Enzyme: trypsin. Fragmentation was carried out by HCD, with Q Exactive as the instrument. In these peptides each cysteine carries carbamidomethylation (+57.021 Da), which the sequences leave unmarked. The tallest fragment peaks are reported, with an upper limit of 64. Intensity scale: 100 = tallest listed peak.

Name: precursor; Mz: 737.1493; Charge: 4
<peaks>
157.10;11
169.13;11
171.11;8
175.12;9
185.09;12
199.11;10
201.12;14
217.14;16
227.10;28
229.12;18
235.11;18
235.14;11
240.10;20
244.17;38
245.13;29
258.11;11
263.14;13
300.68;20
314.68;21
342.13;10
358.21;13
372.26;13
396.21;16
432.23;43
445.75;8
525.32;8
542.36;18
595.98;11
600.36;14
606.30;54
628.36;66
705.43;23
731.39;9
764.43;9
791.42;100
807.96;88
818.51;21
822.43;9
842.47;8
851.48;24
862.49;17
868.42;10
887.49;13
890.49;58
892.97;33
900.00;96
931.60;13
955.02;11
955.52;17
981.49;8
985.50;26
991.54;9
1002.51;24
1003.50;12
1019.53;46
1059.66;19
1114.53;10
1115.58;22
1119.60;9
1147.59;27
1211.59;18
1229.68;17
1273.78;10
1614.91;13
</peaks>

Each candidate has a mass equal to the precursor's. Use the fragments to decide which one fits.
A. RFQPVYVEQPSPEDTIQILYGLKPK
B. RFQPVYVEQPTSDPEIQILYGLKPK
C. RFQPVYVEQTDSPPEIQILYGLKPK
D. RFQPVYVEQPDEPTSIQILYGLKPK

A
The b and y ions that match come to 21 for A, 18 for B, 17 for C and 18 for D.

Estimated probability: 0.99
What each peak is: [(791.42, "b6"), (900.00, "y16++"), (807.96, "y14++"), (628.36, "b5"), (890.49, "b7"), (1019.53, "b8"), (432.23, "b3"), (244.17, "y2"), (227.10, "PE internal"), (1147.59, "b9"), (1002.51, "b8-NH3"), (851.48, "y15++"), (705.43, "y6"), (818.51, "y7"), (314.68, "b5++"), (240.10, "EQ-H2O internal"), (1059.66, "y9"), (542.36, "y5"), (229.12, "VE internal"), (862.49, "a7"), (955.52, "y17-NH3++"), (396.21, "b6++"), (600.36, "a5"), (201.12, "VE-CO internal"), (372.26, "y3"), (263.14, "VY internal"), (1614.91, "y14"), (931.60, "y8"), (185.09, "PS internal"), (235.14, "VY-CO internal"), (258.11, "EQ internal"), (955.02, "y17-H2O++"), (157.10, "PS-CO internal"), (199.11, "PE-CO internal"), (1273.78, "y11"), (342.13, "PED internal"), (1119.60, "a9"), (171.11, "GL internal"), (445.75, "b7++"), (842.47, "y15-H2O++")]